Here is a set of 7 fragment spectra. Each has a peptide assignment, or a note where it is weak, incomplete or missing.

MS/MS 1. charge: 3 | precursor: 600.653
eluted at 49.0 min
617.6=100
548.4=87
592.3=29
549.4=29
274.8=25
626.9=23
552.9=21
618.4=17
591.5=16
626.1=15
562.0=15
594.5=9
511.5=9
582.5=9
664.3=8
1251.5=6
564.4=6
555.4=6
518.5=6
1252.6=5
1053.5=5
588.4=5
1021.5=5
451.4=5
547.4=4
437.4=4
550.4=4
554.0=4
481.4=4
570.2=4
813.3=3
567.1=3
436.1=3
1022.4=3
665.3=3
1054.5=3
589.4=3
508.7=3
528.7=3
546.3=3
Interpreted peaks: {"617.6": "b8-H2O²⁺", "548.4": "y2", "549.4": "y2 isotope", "274.8": "y2²⁺", "552.9": "b7-H2O²⁺", "626.1": "b8²⁺", "562.0": "b7²⁺", "594.5": "p-H2O³⁺", "511.5": "b6²⁺ or y6-NH3²⁺", "664.3": "b3", "1251.5": "b8", "1252.6": "b8 isotope", "1021.5": "b6", "451.4": "y1", "1022.4": "b6 isotope", "665.3": "b3 isotope"}
Possible peptides:
1. [TMTpro]-TEEPMETEPK[TMTpro] selected as M+1 [0.75]

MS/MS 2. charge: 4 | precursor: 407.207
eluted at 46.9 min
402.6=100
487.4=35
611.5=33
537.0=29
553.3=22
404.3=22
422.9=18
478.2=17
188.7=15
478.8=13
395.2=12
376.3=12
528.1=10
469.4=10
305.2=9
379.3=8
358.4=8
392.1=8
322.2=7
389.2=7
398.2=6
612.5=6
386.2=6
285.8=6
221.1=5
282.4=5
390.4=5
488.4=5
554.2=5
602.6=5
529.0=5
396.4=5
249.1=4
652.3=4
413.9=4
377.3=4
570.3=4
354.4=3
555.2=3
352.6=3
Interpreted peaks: {"402.6": "p-H2O⁴⁺", "487.4": "y7²⁺", "611.5": "y9²⁺", "537.0": "y8²⁺", "553.3": "b2", "404.3": "b1", "422.9": "y6²⁺", "376.3": "a1", "469.4": "y3", "305.2": "y2-NH3", "358.4": "y8³⁺", "322.2": "y2", "554.2": "b2 isotope", "570.3": "y4", "354.4": "y5²⁺"}
Possible peptides:
1. [TMTpro]-VC[Methylthio]VEHHTFFR selected as M+1 [0.99]

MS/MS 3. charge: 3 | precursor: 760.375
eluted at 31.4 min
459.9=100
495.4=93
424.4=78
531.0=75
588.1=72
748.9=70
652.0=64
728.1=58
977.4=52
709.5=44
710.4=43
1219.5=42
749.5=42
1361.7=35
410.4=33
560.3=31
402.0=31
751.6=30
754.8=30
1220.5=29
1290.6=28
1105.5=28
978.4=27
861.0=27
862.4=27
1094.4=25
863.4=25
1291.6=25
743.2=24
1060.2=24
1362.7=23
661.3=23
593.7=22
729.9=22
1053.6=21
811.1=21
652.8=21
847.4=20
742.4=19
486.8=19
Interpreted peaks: {"459.9": "b5²⁺", "495.4": "b6²⁺", "424.4": "b4²⁺", "531.0": "b7²⁺", "588.1": "b8²⁺", "652.0": "b9²⁺", "977.4": "y9", "709.5": "b10²⁺", "1219.5": "y11", "1361.7": "y13", "402.0": "y3", "1220.5": "y11 isotope", "1290.6": "y12", "1105.5": "y10", "978.4": "y9 isotope", "862.4": "y8", "1291.6": "y12 isotope", "1362.7": "y13 isotope", "661.3": "y6", "847.4": "b4"}
Possible peptides:
1. [TMTpro]-QYNHAAANQN[Deamidated]SNATSNIR [0.65]
2. [TMTpro]-QYNHAAANQNSN[Deamidated]ATSNIR [0.30]
The site of the modification is ambiguous.

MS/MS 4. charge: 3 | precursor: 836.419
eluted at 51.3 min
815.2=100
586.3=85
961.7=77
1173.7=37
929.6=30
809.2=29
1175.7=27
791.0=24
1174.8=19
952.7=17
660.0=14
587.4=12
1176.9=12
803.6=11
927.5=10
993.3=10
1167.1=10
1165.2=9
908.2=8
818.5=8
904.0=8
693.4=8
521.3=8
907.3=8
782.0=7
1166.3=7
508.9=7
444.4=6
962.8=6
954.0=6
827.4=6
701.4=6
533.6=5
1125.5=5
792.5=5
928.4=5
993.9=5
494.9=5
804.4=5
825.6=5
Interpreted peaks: {"586.3": "y6", "961.7": "b14²⁺", "791.0": "b11²⁺", "952.7": "b14-H2O²⁺", "587.4": "y6 isotope", "927.5": "y9", "1167.1": "b19²⁺", "904.0": "b13²⁺", "782.0": "b11-H2O²⁺", "508.9": "b6²⁺", "444.4": "b5²⁺", "701.4": "y7", "928.4": "y9 isotope"}
Possible peptides:
1. [TMTpro]-RIPSEEASQM[Dioxidation]DLLDGPGAER [0.40]

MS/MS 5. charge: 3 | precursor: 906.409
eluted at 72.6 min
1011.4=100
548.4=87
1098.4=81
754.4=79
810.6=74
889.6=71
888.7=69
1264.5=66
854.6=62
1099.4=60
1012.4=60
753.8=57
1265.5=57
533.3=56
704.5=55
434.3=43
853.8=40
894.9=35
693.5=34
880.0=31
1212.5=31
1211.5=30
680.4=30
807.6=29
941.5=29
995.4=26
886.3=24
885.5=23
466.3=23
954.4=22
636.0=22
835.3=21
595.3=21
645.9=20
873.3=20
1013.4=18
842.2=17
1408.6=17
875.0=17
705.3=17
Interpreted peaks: {"1011.4": "y8", "1098.4": "y9", "810.6": "b12²⁺", "1099.4": "y9 isotope", "1012.4": "y8 isotope", "753.8": "b11²⁺", "533.3": "b2", "704.5": "b10²⁺", "434.3": "b1", "853.8": "b13²⁺", "1211.5": "y10", "680.4": "b3", "466.3": "y3", "954.4": "y7", "595.3": "y4"}
Possible peptides:
1. [TMTpro]-EVFSSC[Trioxidation]SSEVVLSGDDEEYQR [0.80]

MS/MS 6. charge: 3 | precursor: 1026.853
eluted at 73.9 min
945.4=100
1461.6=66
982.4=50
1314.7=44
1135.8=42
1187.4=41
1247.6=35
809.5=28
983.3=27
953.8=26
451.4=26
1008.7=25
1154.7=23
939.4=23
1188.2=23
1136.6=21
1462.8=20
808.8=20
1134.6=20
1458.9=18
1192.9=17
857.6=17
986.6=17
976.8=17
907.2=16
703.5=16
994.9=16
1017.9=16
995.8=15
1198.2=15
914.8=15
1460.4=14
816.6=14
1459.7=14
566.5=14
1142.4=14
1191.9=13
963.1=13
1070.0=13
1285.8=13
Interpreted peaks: {"1461.6": "y10", "1314.7": "b21²⁺", "1135.8": "b18²⁺", "809.5": "b12²⁺", "451.4": "y1", "1154.7": "y7", "1462.8": "y10 isotope", "808.8": "y4", "1192.9": "b19²⁺", "857.6": "y12²⁺", "986.6": "b7", "703.5": "b4", "816.6": "b5", "566.5": "y2", "963.1": "b15²⁺"}
Possible peptides:
1. [TMTpro]-NNVAIAVTYN[Deamidated]HDGSYSMQIEDK[TMTpro] [0.65]
2. [TMTpro]-NNVAIAVTYNHDGSYSMQIEDK[TMTpro] selected as M+1 [0.20]
The 1 Da shift has two readings: isotope or deamidation.

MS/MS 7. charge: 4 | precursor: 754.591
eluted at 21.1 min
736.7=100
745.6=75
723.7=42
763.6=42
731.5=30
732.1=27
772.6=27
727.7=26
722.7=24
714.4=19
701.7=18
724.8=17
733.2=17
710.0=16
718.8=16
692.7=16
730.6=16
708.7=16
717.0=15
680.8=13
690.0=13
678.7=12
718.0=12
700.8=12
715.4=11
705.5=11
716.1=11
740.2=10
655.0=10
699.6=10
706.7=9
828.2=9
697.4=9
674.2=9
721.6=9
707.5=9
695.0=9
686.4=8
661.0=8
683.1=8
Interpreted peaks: nothing assigned
Possible peptides:
1. [TMTpro]-SSSGQSSGYSQHGSGSGHSSGYGQHGSR selected as M+1 [0.40]

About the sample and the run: The sample is from Homo sapiens. The study used BioID proximity labelling to identify proteins near the receptor tyrosine kinase ALK in neuroblastoma cells. Cells expressing inducible ALK-BirA* fusions were stimulated with ALKAL ligands with or without the ALK inhibitor lorlatinib. Biotinylated proteins were pulled down and quantified by TMT multiplexing. Sample conditions: strain: neuroblastoma cell line expressing inducible ALK-BirA*; material: cells; extract: streptavidin pull-down of biotinylated proteins. Digest: trypsin. Instrument and fragmentation method: Orbitrap Fusion Lumos, CID. Low-resolution MS/MS; allow 0.5 m/z on fragment masses.